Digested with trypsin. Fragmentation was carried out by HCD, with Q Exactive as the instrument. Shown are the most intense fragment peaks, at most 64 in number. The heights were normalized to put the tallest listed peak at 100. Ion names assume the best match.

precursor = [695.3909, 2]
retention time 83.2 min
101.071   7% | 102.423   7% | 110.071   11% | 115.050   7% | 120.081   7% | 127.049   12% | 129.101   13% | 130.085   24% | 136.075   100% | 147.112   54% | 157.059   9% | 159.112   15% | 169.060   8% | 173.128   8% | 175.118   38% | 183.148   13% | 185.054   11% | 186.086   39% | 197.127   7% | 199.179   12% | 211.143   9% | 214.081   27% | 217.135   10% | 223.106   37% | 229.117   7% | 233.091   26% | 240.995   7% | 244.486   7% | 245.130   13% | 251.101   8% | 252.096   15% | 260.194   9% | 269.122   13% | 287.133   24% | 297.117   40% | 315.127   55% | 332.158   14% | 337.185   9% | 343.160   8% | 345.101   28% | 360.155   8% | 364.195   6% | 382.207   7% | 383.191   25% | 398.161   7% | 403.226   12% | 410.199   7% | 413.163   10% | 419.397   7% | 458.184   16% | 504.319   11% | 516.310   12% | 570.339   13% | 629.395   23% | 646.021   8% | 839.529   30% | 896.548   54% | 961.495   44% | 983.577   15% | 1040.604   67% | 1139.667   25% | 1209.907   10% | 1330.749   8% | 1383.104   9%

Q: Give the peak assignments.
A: 175.118 is y1 | 403.226 is y3 | 516.310 is y4 | 629.395 is y5 | 839.529 is y7 | 896.548 is y8 | 983.577 is y9 | 1040.604 is y10 | 1139.667 is y11 | 570.339 is y11^2 | 251.101 is b2 | 233.091 is b2-H2O | 332.158 is b3-H2O | 223.106 is a2 | 136.075 is Y immonium

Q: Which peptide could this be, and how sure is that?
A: YSVGSGPILIIDR
ID confidence: confident